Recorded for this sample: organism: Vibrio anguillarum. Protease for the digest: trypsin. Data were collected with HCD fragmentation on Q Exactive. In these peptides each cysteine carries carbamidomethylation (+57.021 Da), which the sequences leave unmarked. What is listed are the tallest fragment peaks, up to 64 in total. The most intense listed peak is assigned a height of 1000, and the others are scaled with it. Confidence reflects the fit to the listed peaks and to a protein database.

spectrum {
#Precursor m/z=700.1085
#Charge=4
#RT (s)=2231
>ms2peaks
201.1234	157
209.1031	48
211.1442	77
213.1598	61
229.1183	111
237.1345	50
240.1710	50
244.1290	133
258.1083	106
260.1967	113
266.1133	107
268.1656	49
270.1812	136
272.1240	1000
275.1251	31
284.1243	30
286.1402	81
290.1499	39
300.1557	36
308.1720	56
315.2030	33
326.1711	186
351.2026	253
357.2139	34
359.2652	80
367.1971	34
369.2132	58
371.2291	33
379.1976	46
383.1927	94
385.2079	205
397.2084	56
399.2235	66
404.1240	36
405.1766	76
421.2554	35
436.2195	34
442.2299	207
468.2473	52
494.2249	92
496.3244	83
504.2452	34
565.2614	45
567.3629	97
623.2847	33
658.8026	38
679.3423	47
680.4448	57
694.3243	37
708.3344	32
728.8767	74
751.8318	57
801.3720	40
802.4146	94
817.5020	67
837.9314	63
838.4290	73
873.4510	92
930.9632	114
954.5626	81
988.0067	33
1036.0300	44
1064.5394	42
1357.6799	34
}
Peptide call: [+43.0058]-EVLGVEGPIDAAFVCQDHHIAHVIK
How sure: probable
Modified residues: carbamylation on the N-terminus
Formula: C124H193N35O37S
Precursor error: +1.1 ppm
Cleavages seen: 18 of 24
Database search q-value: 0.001
Measured neutral mass: 2796.405 Da
Order not shown by the fragments: E1-V2, V5-E6, P8-I9, C15-D17, I24-K25
Peak labels: 260.1967 [y2], 359.2652 [y3], 496.3244 [y4], 567.3629 [y5], 680.4448 [y6], 817.5020 [y7], 954.5626 [y8], 1357.6799 [y11], 679.3423 [y11++], 728.8767 [y12++], 802.4146 [y13++], 837.9314 [y14++], 873.4510 [y15++], 930.9632 [y16++], 1036.0300 [y18++], 1064.5394 [y19++], 272.1240 [b2], 385.2079 [b3], 442.2299 [b4], 367.1971 [b3-H2O], 244.1290 [a2], 357.2139 [a3], 201.1234 [int(VE-CO)], 209.1031 [int(AH)], 211.1442 [int(PI)], 213.1598 [int(VL)], 229.1183 [int(VE)], 237.1345 [int(HV)], 258.1083 [int(DAA)], 266.1133 [int(EGP-H2O)], 268.1656 [int(GPI)], 270.1812 [int(VLG)], 275.1251 [int(HH)], 284.1243 [int(EGP)], 286.1402 [int(GVE)], 290.1499 [int(AAF)], 300.1557 [int(IDA)], 308.1720 [int(AHV)], 326.1711 [int(PID)], 383.1927 [int(VEGP)], 397.2084 [int(EGPI)], 399.2235 [int(LGVE)], 404.1240 [int(CQD)], 405.1766 [int(DAAF)], 421.2554 [int(IAHV)], 468.2473 [int(PIDAA)], 838.4290 [y14++ 13C]